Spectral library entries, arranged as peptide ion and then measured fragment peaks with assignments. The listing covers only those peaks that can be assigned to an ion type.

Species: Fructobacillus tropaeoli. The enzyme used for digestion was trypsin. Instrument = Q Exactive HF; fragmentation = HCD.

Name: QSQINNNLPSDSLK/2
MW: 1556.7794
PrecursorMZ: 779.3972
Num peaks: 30
70.066 136 immonium P
84.045 348 immonium Q-NH3
84.081 115 immonium K-NH3
86.097 490 immonium L/I
101.071 999 a1
129.102 219 y1-H2O
130.086 117 y1-NH3
147.113 325 y1
188.103 85 a2
198.087 230 b2-H2O
199.072 90 b2-NH3
216.098 282 b2
229.093 126 int. NN
260.197 78 y2
300.120 88 int. PSD
326.146 274 b3-H2O
327.129 584 b3-NH3
343.135 87 int. NNN
344.156 361 b3
347.228 263 y3
387.151 108 int. PSDS
412.218 135 int. NLPS
440.215 121 b4-NH3
456.221 93 int. INNN
462.256 65 y4
500.234 92 int. PSDSL
549.290 86 y5
628.332 78 y6-H2O
646.340 980 y6
759.421 75 y7
Estimated probability: 99%

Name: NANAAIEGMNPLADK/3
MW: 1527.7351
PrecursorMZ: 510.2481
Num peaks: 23
70.066 498 immonium P
84.045 115 immonium E-H2O
84.081 75 immonium K-NH3
86.097 999 immonium L/I
87.056 196 a1
88.040 117 immonium D
102.055 257 immonium E
104.053 234 immonium M
129.103 91 y1-H2O
130.086 64 y1-NH3
147.113 133 y1
158.092 120 a2
183.149 91 int. PL-CO
186.087 150 b2
211.144 69 int. PL
212.103 56 int. NP
257.124 69 int. ANA
333.177 118 y3
371.167 92 b4
425.177 69 b5-NH3
442.204 113 b5
543.314 195 y5
657.354 55 y6
Estimated probability: 90%